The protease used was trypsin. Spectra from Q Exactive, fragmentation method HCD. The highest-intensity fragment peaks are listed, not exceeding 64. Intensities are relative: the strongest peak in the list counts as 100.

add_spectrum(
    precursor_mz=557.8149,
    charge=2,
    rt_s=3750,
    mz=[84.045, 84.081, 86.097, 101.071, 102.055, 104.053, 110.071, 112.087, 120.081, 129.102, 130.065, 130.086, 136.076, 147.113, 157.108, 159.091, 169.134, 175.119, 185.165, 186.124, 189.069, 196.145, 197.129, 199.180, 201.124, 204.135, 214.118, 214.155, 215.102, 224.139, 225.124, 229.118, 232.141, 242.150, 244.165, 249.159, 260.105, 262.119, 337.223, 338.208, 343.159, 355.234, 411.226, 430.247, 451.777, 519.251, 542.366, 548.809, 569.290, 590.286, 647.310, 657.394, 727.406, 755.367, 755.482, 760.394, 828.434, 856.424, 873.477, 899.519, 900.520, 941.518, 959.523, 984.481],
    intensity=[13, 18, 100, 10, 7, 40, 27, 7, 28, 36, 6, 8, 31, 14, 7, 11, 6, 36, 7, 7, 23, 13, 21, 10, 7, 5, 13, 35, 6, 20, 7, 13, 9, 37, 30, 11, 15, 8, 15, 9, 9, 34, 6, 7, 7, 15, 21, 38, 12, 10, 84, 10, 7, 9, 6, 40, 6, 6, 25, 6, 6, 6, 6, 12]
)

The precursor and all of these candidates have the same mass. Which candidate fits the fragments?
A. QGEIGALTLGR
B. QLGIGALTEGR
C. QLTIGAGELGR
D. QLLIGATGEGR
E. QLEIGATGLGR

The answer is D, QLLIGATGEGR. The number of matched b and y ions is 2 for A, 4 for B, 4 for C, 9 for D and 4 for E.

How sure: 0.99
Fragment ions: {"84.045": "E-18 immonium", "86.097": "L/I immonium", "101.071": "a1", "102.055": "E immonium", "112.087": "R-17 immonium", "157.108": "y1-18", "175.119": "y1", "214.155": "a2", "224.139": "b2-18", "225.124": "b2-17", "232.141": "y2", "242.150": "b2", "337.223": "b3-18", "338.208": "b3-17", "355.234": "b3", "519.251": "y5", "548.809": "p-18^2+", "590.286": "y6", "647.310": "y7", "760.394": "y8", "873.477": "y9"}